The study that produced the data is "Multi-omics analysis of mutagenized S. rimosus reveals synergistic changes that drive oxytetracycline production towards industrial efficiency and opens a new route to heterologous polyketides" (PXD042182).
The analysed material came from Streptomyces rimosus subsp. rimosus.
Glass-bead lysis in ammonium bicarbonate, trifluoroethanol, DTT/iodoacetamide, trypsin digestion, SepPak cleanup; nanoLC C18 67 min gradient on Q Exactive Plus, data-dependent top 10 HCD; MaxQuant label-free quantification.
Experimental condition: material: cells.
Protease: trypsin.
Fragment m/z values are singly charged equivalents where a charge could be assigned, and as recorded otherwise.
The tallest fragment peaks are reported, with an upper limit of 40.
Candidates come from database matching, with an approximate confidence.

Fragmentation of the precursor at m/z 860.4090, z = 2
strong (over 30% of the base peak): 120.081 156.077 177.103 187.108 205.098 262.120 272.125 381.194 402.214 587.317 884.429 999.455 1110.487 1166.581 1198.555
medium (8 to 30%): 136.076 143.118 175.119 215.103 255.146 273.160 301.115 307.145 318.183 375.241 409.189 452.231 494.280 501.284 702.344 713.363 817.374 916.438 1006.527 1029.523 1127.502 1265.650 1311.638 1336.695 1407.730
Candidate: GFGFIAQDGGGPDVFVH
P(correct): 99%
Could also be: n/a
Calculated monoisotopic mass: 1718.8053 Da; Explained intensity: 61%; Bond coverage: 11 of 16; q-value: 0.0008; Termini: one end was not made by the enzyme; Residues whose order the peaks leave open: G1-F2, A6-Q7, P12-D13
Annotated peaks:
120.08  imm. F
156.08  y1
177.10  a2
187.11  internal-DV-CO
205.10  b2
215.10  internal-DV
255.15  y2
262.12  b3
301.12  internal-QDG
318.18  internal-GFI
381.19  a4
402.21  y3
409.19  b4
501.28  y4
713.36  y6
884.43  y9
999.46  y10
1110.49  y11-NH3
1198.56  y12
1311.64  y13